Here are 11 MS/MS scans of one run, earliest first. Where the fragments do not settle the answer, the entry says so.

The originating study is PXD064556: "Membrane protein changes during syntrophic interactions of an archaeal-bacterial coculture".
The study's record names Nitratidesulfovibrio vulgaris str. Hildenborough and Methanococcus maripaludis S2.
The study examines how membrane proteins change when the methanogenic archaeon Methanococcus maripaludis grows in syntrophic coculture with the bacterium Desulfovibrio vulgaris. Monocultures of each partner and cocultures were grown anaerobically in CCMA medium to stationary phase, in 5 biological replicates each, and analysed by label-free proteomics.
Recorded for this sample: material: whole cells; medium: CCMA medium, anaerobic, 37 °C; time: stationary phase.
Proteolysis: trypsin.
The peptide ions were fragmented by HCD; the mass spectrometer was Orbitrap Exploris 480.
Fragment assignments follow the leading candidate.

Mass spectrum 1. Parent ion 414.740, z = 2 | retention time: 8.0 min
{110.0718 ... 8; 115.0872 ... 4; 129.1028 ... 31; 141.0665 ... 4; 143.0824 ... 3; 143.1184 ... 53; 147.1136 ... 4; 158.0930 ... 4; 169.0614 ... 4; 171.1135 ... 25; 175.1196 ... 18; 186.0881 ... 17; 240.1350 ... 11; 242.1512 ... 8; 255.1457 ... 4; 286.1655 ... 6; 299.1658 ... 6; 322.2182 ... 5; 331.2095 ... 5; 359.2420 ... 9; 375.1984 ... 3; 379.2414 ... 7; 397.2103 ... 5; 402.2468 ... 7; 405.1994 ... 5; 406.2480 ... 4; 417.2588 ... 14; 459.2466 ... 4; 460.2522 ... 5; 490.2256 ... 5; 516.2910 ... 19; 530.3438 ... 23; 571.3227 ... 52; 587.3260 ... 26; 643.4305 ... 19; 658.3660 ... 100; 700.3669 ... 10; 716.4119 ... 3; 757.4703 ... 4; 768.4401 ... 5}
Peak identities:
  175.1196 y1 +R
  331.2095 y3 +GV
  402.2468 y4 +A
  516.2910 y5 +N
  587.3260 y6 +A
  658.3660 y7 +A
  171.1135 b2 +AV
  242.1512 b3 +A
  158.0930 y1-NH3
  143.1184 a2
  115.0872 internal AA-CO
  143.0824 internal AA
  186.0881 internal AN
ID: AVAANAGVR
Assignment confidence: 95%
Not ruled out: none in contention

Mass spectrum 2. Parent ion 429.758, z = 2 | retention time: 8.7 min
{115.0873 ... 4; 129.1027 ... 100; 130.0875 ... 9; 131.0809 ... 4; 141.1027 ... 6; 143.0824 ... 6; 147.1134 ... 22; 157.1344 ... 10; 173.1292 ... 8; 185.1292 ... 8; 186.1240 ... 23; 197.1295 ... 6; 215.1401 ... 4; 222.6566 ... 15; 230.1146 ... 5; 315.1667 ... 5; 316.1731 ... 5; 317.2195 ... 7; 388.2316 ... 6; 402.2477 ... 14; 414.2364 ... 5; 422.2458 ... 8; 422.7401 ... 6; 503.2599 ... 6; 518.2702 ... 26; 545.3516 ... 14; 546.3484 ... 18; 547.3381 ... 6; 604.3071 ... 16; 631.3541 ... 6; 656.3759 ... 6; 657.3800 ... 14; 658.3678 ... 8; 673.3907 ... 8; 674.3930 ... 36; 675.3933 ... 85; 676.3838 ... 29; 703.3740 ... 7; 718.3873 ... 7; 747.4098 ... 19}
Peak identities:
  147.1134 y1 +K
  317.2195 y3 +GL
  673.3907 y6 +ELN
  186.1240 b2 +GK
  315.1667 b3 +E
  129.1027 y1-H2O
  130.0875 y1-NH3
  414.2364 y4-NH3
ID: GKELNGLK
Assignment confidence: 65%
Not ruled out: none in contention

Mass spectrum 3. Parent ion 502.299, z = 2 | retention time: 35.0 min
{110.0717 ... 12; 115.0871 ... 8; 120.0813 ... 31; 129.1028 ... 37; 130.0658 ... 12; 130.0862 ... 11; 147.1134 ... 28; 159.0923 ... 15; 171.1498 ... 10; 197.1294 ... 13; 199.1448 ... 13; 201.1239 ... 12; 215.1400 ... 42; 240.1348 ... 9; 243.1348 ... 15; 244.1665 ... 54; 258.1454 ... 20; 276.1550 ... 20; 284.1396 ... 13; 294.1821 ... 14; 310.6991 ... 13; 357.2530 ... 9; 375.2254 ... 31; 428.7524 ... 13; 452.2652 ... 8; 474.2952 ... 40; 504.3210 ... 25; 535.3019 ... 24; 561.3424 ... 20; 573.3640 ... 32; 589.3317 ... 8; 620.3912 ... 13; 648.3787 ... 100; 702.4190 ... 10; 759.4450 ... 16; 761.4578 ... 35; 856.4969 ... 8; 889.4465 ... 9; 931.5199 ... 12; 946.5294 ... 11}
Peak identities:
  147.1134 y1 +K
  244.1665 y2 +P
  357.2530 y3 +L
  504.3210 y4 +F
  561.3424 y5 +G
  648.3787 y6 +S
  761.4578 y7 +L
  243.1348 b2 +EL
  129.1028 y1-H2O
  130.0862 y1-NH3
  215.1400 a2
  201.1239 internal LS
  240.1348 internal LSG-H2O
  258.1454 internal LSG
  120.0813 immonium F
ID: ELLSGFLPK
Assignment confidence: 99%
Not ruled out: none in contention
Likely interfering peptide: LNLHGLPWVVVEK, 3+, precursor 501.97. Ions: y2 276.1550, y3 375.2254, y4 474.2952, b5 535.3019, y5 573.3640, y6 759.4450, y7 856.4969, b8 931.5199

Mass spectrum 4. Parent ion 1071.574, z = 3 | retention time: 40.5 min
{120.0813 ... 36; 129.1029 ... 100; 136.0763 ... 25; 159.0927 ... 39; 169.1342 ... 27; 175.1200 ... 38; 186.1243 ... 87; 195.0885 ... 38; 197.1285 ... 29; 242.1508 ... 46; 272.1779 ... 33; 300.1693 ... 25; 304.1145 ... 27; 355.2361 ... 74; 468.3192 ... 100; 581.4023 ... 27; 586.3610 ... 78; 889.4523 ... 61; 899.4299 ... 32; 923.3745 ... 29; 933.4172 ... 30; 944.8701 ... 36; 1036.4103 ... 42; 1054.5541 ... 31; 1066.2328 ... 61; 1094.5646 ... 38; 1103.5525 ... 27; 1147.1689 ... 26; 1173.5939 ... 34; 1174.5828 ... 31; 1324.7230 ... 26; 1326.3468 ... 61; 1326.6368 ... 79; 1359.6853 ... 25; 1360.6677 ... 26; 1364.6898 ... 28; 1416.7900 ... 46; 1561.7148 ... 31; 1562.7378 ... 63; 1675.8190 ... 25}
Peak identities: no ion series assigned
ID: unknown

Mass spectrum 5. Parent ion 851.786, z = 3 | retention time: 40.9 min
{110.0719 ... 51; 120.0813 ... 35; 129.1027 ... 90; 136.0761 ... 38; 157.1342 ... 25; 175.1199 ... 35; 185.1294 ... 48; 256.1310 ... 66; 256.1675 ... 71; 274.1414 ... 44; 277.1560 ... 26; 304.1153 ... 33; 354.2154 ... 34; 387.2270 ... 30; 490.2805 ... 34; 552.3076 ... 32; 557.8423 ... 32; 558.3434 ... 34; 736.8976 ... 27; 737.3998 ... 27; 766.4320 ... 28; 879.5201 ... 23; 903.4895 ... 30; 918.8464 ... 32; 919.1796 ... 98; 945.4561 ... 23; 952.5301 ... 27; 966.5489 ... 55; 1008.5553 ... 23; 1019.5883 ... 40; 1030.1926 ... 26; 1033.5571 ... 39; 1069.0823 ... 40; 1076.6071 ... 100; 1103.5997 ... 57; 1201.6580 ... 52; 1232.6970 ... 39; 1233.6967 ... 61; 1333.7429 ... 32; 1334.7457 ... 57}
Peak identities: no ion series assigned
ID: unknown

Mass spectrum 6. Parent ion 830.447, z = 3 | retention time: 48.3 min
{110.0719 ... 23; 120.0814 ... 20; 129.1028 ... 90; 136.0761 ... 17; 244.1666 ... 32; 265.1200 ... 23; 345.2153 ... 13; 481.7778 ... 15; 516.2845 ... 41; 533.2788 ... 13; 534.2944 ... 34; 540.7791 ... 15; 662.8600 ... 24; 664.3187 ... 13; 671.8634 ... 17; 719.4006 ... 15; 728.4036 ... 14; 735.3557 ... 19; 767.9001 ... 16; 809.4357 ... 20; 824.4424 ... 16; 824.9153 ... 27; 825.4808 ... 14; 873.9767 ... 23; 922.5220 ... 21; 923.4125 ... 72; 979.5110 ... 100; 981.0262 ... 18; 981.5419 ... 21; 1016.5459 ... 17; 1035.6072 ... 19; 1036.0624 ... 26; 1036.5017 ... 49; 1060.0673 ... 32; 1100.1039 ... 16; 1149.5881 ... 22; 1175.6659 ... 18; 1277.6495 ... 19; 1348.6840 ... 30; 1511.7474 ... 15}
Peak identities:
  767.9001 y13 2+
  824.4424 y14 2+ +L
  873.9767 y15 2+ +V
  981.0262 y17 2+ +DV
  1016.5459 y18 2+ +A
  1060.0673 y19 2+ +S
  1149.5881 b22-NH3 2+
  120.0814 immonium F
ID: ADLASADVVLPSLDSLVESEFRR
Assignment confidence: 90%
Not ruled out: none in contention
Likely interfering peptide: EYKLPVIHYAQLLGMAMGMTPK, 3+, precursor 831.11. Ions: y2 244.1666, y3 345.2153, y5 533.2788, b4 534.2944, y6 664.3187, y7 735.3557, y10 1036.5017, y12 1277.6495, y13 1348.6840, y14 1511.7474

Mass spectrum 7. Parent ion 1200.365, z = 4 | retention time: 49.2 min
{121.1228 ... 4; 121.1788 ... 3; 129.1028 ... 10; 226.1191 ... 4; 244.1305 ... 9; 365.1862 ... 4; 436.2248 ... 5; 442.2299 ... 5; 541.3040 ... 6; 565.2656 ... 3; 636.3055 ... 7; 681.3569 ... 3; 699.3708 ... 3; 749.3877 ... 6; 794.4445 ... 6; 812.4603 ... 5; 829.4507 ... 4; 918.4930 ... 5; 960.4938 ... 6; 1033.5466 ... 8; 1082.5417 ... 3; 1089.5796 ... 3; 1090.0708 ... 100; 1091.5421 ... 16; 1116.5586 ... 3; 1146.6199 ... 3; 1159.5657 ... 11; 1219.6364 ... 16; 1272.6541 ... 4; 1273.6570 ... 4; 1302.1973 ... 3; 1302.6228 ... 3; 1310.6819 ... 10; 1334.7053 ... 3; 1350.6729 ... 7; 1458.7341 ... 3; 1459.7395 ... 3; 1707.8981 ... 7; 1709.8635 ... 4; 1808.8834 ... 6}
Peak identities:
  1091.5421 y18 2+
  1310.6819 y22 2+
  1707.8981 b14
  1090.0708 b18 2+
  1146.6199 b19 2+ +L
  129.1028 y1-H2O
  1082.5417 y18-H2O 2+
  244.1305 internal DK
ID: AQFMNYQEIDKIILSLRDLNPNSLIVTQNWEFMAPEEFLK
Assignment confidence: 50%
Not ruled out: none in contention

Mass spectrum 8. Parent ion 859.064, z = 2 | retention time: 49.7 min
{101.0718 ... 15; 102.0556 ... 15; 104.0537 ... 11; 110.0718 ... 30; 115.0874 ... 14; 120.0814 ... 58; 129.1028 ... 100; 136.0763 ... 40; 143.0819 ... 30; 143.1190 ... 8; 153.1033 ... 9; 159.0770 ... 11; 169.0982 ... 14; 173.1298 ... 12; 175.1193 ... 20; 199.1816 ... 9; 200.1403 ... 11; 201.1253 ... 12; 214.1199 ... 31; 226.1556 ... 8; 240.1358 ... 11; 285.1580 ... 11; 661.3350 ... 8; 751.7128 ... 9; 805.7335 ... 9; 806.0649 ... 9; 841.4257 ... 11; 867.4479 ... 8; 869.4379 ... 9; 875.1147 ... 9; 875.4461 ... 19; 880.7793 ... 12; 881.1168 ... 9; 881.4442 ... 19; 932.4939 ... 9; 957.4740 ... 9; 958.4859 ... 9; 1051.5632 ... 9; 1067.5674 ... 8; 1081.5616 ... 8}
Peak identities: no ion series assigned
ID: no confident match

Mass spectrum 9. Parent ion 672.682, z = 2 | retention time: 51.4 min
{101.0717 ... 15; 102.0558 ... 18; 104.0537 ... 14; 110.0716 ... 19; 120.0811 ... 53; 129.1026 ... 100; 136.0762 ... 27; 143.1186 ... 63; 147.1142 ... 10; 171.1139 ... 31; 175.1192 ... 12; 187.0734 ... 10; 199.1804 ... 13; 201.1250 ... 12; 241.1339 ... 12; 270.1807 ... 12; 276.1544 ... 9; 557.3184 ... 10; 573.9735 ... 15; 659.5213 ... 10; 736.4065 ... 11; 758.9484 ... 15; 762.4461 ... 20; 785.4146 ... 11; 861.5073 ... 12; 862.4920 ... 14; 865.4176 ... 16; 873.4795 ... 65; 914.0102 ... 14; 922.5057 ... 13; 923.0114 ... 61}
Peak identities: no ion series assigned
ID: not identified

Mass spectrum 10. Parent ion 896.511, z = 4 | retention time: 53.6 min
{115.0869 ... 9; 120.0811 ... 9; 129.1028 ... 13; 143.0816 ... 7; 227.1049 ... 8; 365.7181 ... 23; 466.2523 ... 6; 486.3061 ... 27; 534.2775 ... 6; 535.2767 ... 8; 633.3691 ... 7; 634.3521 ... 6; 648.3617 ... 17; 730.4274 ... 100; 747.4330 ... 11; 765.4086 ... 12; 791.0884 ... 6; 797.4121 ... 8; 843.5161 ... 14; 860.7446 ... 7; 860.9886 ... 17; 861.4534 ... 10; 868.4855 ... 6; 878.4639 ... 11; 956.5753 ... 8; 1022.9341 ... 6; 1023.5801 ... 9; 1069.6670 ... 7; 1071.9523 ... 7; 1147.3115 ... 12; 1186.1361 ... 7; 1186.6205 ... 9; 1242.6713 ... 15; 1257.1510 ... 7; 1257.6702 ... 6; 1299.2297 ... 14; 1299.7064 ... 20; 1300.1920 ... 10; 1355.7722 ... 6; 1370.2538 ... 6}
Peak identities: no ion series assigned
ID: no peptide assigned

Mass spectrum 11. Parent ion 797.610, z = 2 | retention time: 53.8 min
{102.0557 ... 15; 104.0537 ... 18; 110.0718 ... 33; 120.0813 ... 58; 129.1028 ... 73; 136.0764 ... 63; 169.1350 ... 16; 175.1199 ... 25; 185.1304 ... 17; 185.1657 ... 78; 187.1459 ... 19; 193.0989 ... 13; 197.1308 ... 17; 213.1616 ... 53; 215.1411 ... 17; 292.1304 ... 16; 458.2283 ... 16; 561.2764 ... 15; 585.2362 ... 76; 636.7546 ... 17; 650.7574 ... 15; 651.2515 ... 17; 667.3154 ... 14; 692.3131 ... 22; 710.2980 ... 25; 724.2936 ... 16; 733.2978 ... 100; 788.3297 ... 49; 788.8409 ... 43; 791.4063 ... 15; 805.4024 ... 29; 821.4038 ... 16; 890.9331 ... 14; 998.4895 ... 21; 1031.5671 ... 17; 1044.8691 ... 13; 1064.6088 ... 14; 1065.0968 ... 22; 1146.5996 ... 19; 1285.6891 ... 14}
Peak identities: no ion series assigned
ID: not identified